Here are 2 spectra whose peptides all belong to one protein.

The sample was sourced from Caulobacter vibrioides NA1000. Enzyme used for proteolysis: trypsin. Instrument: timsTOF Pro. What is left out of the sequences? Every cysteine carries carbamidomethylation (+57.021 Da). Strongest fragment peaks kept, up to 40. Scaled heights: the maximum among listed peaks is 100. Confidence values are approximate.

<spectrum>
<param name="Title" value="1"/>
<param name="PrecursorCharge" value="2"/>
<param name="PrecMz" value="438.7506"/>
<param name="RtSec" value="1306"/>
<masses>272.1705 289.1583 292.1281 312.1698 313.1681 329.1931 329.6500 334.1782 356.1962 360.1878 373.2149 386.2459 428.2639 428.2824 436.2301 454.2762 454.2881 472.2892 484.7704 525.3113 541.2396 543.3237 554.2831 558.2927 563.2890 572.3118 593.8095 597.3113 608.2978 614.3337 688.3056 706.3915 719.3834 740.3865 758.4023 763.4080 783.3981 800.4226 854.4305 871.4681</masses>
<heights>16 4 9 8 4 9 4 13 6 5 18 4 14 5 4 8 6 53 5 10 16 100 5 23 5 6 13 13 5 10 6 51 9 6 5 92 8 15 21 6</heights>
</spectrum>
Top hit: LGYAVTPR
Confidence: confident
Explained peaks: y2 (272.1705) | internal GYA (292.1281) | b3 (334.1782) | y3-NH3 (356.1962) | y3 (373.2149) | y4-H2O (454.2762) | y4 (472.2892) | y5-H2O (525.3113) | y5 (543.3237) | y6 (706.3915) | y7 (763.4080)

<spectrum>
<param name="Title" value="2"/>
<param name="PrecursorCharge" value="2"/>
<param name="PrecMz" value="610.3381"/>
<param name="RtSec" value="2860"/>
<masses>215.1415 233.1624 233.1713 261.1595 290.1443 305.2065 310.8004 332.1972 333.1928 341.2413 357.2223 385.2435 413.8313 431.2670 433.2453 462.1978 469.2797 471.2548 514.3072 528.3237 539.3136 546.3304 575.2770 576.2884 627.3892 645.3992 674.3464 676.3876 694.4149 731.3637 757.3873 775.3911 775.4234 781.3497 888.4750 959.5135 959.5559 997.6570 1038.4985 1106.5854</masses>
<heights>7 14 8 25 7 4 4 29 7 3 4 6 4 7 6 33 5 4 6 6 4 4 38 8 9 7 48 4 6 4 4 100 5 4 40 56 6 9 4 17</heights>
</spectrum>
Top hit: LFALTVLGDDR
Confidence: confident
Explained peaks: a2 (233.1624) | b2 (261.1595) | y2 (290.1443) | b3 (332.1972) | internal ALTV (385.2435) | internal FALT (433.2453) | y4 (462.1978) | y9-H2O++ (471.2548) | b5-H2O (528.3237) | b5 (546.3304) | y5 (575.2770) | b6-H2O (627.3892) | b6 (645.3992) | y6 (674.3464) | y7-H2O (757.3873) | y7 (775.3911) | y8 (888.4750) | y9 (959.5135) | y10 (1106.5854)

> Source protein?
Guanine deaminase (CCNA_02699, A0A0H3CCV3).

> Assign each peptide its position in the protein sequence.
LGYAVTPR (192-199), LFALTVLGDDR (403-413).

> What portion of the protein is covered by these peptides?
19 out of 428 residues (4%).